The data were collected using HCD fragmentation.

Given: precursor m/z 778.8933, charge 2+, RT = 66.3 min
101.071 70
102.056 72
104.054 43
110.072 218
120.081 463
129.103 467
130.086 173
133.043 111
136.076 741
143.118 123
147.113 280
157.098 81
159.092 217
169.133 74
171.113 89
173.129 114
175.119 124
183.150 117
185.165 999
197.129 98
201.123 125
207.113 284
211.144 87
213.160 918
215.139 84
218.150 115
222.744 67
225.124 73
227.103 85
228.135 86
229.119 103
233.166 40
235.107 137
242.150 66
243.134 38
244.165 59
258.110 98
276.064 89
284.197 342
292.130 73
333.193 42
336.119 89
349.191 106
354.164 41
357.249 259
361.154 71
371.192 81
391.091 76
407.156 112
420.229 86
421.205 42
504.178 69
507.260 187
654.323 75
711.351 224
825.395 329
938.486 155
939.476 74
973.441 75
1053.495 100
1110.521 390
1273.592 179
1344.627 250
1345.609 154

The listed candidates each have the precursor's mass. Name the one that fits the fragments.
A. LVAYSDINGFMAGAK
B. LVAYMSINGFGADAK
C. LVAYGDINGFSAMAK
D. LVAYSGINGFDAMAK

Pick C, LVAYGDINGFSAMAK.

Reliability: 99%
Assigned peaks: 185.165 (a(2)) | 213.160 (b(2)) | 136.076 (immonium Y) | 129.103 (y(1)-H2O) | 120.081 (immonium F) | 1110.521 (y(11)) | 284.197 (b(3)) | 825.395 (y(8)) | 207.113 (internal AY-CO) | 147.113 (y(1)) | 1344.627 (y(13)) | 711.351 (y(7)) | 507.260 (y(5)) | 1273.592 (y(12)) | 130.086 (y(1)-NH3) | 938.486 (y(9)) | 235.107 (internal AY) | 201.123 (y(2)-NH3) | 143.118 (internal VA-CO) | 218.150 (y(2)) | 407.156 (internal AYGD) | 349.191 (y(3)) | 229.119 (internal DI) | 1053.495 (y(10)) | 336.119 (internal YGD) | 171.113 (internal VA) | 420.229 (y(4)) | 228.135 (internal IN) | 654.323 (y(6)) | 292.130 (internal AYG) | 361.154 (internal SAMA) | 104.054 (immonium M)